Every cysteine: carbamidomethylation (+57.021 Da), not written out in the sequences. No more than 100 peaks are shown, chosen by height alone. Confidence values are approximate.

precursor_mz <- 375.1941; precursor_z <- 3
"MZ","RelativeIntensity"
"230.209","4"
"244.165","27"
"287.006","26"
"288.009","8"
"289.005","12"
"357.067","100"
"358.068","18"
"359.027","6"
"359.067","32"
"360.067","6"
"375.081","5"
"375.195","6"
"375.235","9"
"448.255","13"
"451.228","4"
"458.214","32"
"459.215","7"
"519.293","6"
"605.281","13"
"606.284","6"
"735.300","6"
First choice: RWDFAGFPK (almost certain, 99%)
Elemental formula: C55H74N14O12
Precursor mass error: -0.5 ppm
Bond coverage: 4 of 8
Observed mass: 1122.560 Da
Stretches of unproven order: R1-D3, G6-F7, P8-K9
Matched peaks:
y2	244.165
parent³⁺	375.195
y4	448.255
b3	458.214
b3 iso1	459.215
y5	519.293
b4	605.281
b4 iso1	606.284

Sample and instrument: Source organism: Aquifex aeolicus. Recorded for this sample: strain: VF5; material: cells; medium: SME mineral medium with thiosulfate under H2/CO2; time: late exponential phase; extract: total protein extract (5% SDS), S-Trap digestion. Protein digestion was performed with trypsin. Mass spectrometer: Q Exactive. Fragmentation method: HCD.